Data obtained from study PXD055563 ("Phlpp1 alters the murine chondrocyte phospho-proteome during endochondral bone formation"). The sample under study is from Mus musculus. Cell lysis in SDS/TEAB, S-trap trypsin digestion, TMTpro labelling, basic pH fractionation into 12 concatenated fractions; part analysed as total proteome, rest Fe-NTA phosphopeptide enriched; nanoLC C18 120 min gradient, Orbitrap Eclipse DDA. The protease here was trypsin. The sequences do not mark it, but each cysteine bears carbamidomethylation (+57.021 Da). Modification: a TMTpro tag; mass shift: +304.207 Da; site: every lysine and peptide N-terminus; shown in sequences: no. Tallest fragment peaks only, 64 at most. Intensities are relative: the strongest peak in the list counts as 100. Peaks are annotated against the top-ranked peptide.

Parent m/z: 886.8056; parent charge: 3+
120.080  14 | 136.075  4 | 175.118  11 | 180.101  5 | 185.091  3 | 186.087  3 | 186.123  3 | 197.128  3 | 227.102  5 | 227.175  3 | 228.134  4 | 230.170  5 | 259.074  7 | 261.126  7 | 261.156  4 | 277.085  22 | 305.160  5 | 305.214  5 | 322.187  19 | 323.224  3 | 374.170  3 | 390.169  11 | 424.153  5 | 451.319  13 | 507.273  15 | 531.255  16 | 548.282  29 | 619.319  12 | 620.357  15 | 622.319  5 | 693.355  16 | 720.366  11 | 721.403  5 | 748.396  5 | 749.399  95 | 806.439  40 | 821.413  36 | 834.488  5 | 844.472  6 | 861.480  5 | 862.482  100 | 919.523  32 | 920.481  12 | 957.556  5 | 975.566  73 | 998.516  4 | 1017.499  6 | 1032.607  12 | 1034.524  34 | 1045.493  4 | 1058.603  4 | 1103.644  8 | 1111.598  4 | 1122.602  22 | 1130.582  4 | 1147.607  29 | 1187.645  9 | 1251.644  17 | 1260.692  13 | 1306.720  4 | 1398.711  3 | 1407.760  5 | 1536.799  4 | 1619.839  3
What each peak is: 120.080 immonium F; 175.118 y1; 227.102 internal-PE; 227.175 internal-IL; 228.134 internal-LN; 259.074 internal-M[Oxidation]E-H2O; 261.126 internal-LM[Oxidation]; 277.085 internal-M[Oxidation]E; 305.160 y2-NH3; 305.214 whole tag; 322.187 y2; 374.170 internal-PEF; 390.169 internal-LM[Oxidation]E; 424.153 internal-M[Oxidation]EF; 507.273 b2; 531.255 y4-NH3; 548.282 y4; 619.319 y5; 620.357 b3; 720.366 y6; 721.403 a4; 749.399 b4; 821.413 y7; 834.488 a5; 844.472 b5-H2O; 862.482 b5; 920.481 y8; 957.556 b6-H2O; 975.566 b6; 1017.499 y9-NH3; 1034.524 y9; 1058.603 b7-CH4SO; 1122.602 b7; 1130.582 y10-NH3; 1147.607 y10; 1187.645 b8-CH4SO; 1251.644 b8; 1260.692 y11; 1398.711 b9; 1407.760 y12; 1536.799 y13; 1619.839 y14-CH4SO
Peptide call: SDIEILM[Oxidation]EFLLNVTTAPEFR
Chance of being right: 99%
Modifications: oxidation on M7; Error: +0.1 ppm; Matched intensity: 79%; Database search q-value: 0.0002; Protein match: Cytochrome b-c1 complex subunit 2, mitochondrial (Uqcrc2, Q9DB77); Residues: 128-147; Neutral mass: 2657.395 Da